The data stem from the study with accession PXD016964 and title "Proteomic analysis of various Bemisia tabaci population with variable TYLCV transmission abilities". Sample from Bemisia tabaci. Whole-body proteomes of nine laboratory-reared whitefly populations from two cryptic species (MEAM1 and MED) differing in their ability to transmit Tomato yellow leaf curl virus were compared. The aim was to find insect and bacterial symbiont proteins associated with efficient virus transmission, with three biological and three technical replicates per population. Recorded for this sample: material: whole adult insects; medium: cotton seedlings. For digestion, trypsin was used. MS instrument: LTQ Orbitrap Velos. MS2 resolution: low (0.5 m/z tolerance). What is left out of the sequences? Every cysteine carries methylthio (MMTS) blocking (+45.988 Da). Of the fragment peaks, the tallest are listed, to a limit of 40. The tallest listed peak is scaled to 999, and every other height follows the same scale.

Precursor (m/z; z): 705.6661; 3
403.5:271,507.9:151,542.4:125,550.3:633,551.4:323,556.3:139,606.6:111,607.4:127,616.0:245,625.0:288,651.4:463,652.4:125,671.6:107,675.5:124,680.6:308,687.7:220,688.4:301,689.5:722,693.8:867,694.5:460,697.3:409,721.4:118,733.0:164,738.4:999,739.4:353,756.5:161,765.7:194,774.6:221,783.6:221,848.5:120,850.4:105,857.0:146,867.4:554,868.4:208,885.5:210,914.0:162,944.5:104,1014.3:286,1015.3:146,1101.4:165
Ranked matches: {"LNKEASLESEFESTFNNR": "90%"}
Precursor error: -7.2 ppm; Matched intensity: 67%; Stretches of unproven order: L1-N2, K3-A5, S6-L7, S9-E10, N17-R18
Explained peaks: 507.9: y8 2+; 542.4: b10-H2O 2+; 550.3: y4; 556.3: b5; 616.0: y10 2+ or b11-H2O 2+; 625.0: b11 2+; 651.4: y5; 652.4: y5 13C; 680.6: y11 2+; 689.5: b12 2+; 721.4: y6-NH3; 733.0: b13 2+; 738.4: y6; 739.4: y6 13C; 756.5: b7; 774.6: b14-H2O 2+; 783.6: b14 2+; 850.4: y7-NH3; 857.0: b15 2+; 867.4: y7; 868.4: y7 13C; 885.5: b8; 914.0: b16 2+; 944.5: y16 2+; 1014.3: y8; 1015.3: y8 13C; 1101.4: b10